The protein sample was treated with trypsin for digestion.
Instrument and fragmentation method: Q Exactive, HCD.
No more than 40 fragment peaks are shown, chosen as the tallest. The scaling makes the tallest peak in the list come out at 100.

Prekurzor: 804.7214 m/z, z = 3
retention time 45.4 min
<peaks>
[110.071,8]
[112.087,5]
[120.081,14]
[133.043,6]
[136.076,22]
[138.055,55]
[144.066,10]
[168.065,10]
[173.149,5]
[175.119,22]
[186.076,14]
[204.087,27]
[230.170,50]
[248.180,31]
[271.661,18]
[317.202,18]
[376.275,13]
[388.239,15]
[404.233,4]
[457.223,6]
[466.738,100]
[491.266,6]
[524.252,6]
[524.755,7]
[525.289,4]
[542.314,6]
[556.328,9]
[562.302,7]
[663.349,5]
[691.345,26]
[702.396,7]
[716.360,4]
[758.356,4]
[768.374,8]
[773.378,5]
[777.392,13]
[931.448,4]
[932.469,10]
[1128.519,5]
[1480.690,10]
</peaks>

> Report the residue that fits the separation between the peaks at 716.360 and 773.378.
The match is glycine (G): gap 57.018, residue mass 57.021.

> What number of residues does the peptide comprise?
Residue count: 21.

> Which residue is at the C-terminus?
It is arginine (R).

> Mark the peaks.
y1+ at 175.119 | y4+ at 542.314 | y4++ at 271.661 | y8+ at 932.469 | y8++ at 466.738 | y9++ at 524.252 | b1+ at 317.202 | b2+ at 388.239 | b4+ at 556.328 | b5+ at 716.360 | b6+ at 773.378 | b8+ at 931.448 | b13+ at 1480.690 | y4-NH3+ at 525.289 | y7-NH3+ at 768.374 | immonium R-NH3 at 112.087 | immonium F at 120.081 | immonium C(cam) at 133.043 | immonium Y at 136.076 | whole tag at 230.170 | y9++ isotope at 524.755

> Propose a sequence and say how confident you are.
- [+229.1629]-SAPAC[+57.0215]GTGYSALN[+0.9840]FGGEPNRR	confident

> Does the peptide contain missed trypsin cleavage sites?
Missed after R20; count 1.